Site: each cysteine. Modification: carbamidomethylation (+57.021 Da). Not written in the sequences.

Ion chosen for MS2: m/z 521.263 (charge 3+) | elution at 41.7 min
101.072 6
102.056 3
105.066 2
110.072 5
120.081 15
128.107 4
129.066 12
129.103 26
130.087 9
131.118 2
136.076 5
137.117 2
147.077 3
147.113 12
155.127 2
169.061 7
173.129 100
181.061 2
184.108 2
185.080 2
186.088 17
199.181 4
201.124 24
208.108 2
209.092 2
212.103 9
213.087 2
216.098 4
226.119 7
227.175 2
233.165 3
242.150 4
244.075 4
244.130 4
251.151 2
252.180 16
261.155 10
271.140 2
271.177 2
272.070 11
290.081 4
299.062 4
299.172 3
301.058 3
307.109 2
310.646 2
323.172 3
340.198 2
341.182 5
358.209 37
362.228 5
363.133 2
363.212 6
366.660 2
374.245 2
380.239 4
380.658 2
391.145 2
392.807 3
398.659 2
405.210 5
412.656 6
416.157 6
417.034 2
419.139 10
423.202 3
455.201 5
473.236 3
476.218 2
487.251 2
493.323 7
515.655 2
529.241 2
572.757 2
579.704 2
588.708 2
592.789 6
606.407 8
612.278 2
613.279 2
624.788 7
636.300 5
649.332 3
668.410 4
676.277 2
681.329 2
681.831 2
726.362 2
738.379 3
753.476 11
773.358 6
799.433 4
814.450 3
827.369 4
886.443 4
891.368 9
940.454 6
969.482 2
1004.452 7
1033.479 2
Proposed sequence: SLLSQM(+15.99)LHYDPNK (prob. 99%)
Modifications: oxidation on M6
Elemental formula: C68H108N18O22S
Protein match: Cyclin-dependent kinase 2 (CDK2, P24941)
Location: 261-273
Species: Homo sapiens
Fragment assignments: 147.113 y1 +K | 261.155 y2 +N | 358.209 y3 +P | 473.236 y4 +D | 636.300 y5 +Y | 773.358 y6 +H | 886.443 y7 +L | 1033.479 y8 +M(+15.99) | 624.788 y10^2 +SQ | 681.329 y11^2 +L | 201.124 b2 +SL | 129.103 y1-H2O | 130.087 y1-NH3 | 244.130 y2-NH3 | 340.198 y3-H2O | 341.182 y3-NH3 | 969.482 y8-CH4SO | 572.757 y9-NH3^2 | 592.789 y10-CH4SO^2 | 649.332 y11-CH4SO^2 | 173.129 a2 | 363.133 SQM(+15.99) internal | 416.157 HYD internal | 476.218 LSQM(+15.99) internal | 529.241 LHYD internal | 101.072 immonium Q | 110.072 immonium H | 136.076 immonium Y | 681.831 y11^2 isotope

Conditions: The sample analysed here came from Homo sapiens. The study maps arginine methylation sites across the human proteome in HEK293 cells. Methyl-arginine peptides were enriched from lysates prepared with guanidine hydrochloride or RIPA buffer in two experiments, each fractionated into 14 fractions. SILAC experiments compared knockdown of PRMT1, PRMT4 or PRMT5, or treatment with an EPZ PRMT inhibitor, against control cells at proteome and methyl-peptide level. Recorded for this sample: strain: HEK293; material: cells; method: SILAC labelling; fraction: 11. enzyme=trypsin. How were the ions fragmented? By HCD.